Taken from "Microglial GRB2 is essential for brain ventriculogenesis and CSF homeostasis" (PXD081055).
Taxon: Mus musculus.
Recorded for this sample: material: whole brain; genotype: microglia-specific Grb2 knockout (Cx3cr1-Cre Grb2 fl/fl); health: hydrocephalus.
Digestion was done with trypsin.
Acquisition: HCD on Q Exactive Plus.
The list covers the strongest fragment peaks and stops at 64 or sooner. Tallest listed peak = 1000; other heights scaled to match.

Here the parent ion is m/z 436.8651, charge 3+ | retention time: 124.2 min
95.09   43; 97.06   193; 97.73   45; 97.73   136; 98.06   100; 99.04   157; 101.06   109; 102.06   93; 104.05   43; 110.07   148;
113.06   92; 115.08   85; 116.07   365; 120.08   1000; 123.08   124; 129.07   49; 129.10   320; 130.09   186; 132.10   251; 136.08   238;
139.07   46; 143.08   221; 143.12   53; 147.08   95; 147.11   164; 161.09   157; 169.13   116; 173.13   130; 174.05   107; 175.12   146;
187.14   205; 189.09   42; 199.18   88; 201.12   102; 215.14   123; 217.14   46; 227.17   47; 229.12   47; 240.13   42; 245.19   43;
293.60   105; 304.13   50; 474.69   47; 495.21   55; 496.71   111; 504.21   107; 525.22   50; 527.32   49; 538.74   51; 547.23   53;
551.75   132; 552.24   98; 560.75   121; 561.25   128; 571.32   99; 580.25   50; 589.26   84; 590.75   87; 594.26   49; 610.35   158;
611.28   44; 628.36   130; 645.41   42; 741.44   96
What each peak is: 147.11 -> y1, 504.21 -> y8^2, 560.75 -> y9^2, 611.28 -> y10^2, 189.09 -> b2, 129.10 -> y1-18, 130.09 -> y1-17, 116.07 -> y2-17^2, 495.21 -> y8-18^2, 551.75 -> y9-18^2, 552.24 -> y9-17^2, 161.09 -> a2, 104.05 -> Imm-M, 120.08 -> Imm-F, 561.25 -> y9^2+i
Peptide candidates:
1) STLMDTLFNTK and a calcium ion in place of two protons (+37.947 Da), position not fixed by the fragments | very weak, 35%
Observed mass: 1307.573 Da